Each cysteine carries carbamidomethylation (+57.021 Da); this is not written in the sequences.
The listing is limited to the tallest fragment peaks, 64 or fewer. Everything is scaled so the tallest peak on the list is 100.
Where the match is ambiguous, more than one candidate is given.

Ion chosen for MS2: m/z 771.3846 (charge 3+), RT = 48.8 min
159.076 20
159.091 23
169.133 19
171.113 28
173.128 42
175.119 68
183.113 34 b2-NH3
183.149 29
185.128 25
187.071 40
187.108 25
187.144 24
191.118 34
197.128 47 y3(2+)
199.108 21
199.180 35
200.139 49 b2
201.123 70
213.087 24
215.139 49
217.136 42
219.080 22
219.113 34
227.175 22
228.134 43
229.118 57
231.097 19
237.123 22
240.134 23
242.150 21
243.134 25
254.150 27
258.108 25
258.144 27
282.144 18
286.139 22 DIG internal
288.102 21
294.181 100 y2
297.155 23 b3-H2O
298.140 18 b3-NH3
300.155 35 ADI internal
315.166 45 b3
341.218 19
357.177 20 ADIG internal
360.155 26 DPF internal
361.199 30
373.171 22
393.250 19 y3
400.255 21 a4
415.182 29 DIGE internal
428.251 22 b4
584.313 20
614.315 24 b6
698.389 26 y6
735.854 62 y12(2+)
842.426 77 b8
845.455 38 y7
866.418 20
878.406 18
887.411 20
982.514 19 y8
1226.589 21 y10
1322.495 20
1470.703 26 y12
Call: KADIGEIDPFDEHFSAFVFK (firm)
Elemental formula: C109H154N24O32
Calculated monoisotopic mass: 2311.1161 Da
Explained intensity: 40%
Bonds covered: 11 of 19
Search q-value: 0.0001
Protein: Peptide chain release factor 3 (prfC, A0AAQ2UAD1)
Protein positions: 281-300
Precursor neutral mass: 2311.132 Da
Order not shown by the fragments: K1-A2, G5-E6, I7-D8, P9-F10, D11-E12, S15-F17, F19-K20

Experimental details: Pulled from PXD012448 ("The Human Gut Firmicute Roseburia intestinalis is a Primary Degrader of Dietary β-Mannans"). The sample originates from Roseburia intestinalis L1-82. Digestion enzyme: trypsin. The fragmentation method was HCD, and the measurements were made on Q Exactive.